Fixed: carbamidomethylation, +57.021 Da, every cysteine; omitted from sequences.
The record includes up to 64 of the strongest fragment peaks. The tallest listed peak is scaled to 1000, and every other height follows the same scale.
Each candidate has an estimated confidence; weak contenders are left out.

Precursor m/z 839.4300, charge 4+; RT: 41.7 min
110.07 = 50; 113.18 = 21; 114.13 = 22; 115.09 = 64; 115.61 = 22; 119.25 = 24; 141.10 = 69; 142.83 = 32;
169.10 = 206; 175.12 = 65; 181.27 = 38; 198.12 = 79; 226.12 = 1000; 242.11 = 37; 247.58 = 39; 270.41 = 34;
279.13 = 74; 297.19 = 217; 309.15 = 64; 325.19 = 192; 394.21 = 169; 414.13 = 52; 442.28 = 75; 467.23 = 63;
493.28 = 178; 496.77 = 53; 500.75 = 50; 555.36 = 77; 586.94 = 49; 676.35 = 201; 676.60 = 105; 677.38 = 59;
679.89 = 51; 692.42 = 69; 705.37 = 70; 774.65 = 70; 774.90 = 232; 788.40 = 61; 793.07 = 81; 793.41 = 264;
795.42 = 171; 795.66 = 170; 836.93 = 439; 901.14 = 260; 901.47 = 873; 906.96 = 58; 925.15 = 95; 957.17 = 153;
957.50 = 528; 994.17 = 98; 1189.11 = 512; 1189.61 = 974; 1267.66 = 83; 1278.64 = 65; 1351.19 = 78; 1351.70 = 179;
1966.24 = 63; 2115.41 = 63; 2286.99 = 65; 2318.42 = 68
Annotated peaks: immonium H = 110.07, internal PA-CO = 141.10, internal PA = 169.10, y1+ = 175.12, internal PQ-CO = 198.12, internal PQ = 226.12, b3-H2O+ = 242.11, internal PAGV = 325.19, internal PQPA = 394.21, y4+ = 442.28, b5-H2O+ = 467.23, internal PAPAGV = 493.28, y8++ = 496.77, y5+ = 555.36, y6+ = 692.42, y29++++ = 774.65, y13++ = 788.40, y21+++ = 793.41, y14++ = 836.93, y25+++ = 901.47, y26+++ = 925.15, y27+++ = 957.50, y21++ = 1189.61, y23++ = 1267.66, y25++ = 1351.70
Putative IDs: {"ASTPQPAPAGVPALASQ[+0.9840]HPPEEEVHYHLPVAR": 0.50, "ASTPQPAPAGVPALASQHPPEEEVHYHLPVAR isolated at M+1": 0.40}
Source protein: Msx2-interacting protein (SPEN, Q96T58)

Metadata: The sample was prepared from Homo sapiens. The protease here was trypsin. Fragmentation technique: HCD.